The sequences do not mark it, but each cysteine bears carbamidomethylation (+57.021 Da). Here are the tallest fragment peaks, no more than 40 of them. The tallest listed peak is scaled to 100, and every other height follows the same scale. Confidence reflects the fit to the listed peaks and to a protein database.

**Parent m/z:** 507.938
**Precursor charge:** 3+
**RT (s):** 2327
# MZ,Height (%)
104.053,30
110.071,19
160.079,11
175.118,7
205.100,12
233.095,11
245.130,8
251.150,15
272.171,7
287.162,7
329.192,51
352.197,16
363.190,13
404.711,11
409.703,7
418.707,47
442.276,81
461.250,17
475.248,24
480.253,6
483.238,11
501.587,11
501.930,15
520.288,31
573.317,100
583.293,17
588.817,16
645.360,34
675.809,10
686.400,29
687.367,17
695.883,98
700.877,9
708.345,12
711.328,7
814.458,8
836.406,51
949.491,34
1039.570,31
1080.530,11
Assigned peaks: y1 +R (175.118) | y2 +P (272.171) | y3 +G (329.192) | y4 +I (442.276) | y5 +M (573.317) | y5++ (287.162) | y6 +I (686.400) | y7 +Q (814.458) | y9 +PQ (1039.570) | y9++ (520.288) | y10++ +H (588.817) | y11++ +L (645.360) | y12++ +T (695.883) | b2 +MT (233.095) | b4 +LH (483.238) | b6 +PQ (708.345) | b7 +Q (836.406) | b7++ (418.707) | b8 +I (949.491) | b8++ (475.248) | b9 +M (1080.530) | y12-NH3++ (687.367) | b7-H2O++ (409.703) | a2 (205.100) | p-H2O+++ (501.930) | internal IM (245.130) | internal LH (251.150) | internal TLH (352.197) | imm. M (104.053) | imm. H (110.071)
Best candidate: MTLHPQQIMIGPR
Reliability: 0.99
Modified residues: none; Calculated mass: 1520.7956 Da; Share of listed intensity explained: 88%; Bonds covered: 11 of 12; Neutral mass: 1520.792 Da

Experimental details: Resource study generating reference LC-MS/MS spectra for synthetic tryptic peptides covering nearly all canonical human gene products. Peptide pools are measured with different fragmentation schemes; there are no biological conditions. The sample: run type: standard. Tandem mass spectra were obtained by HCD. Material: synthetic peptides.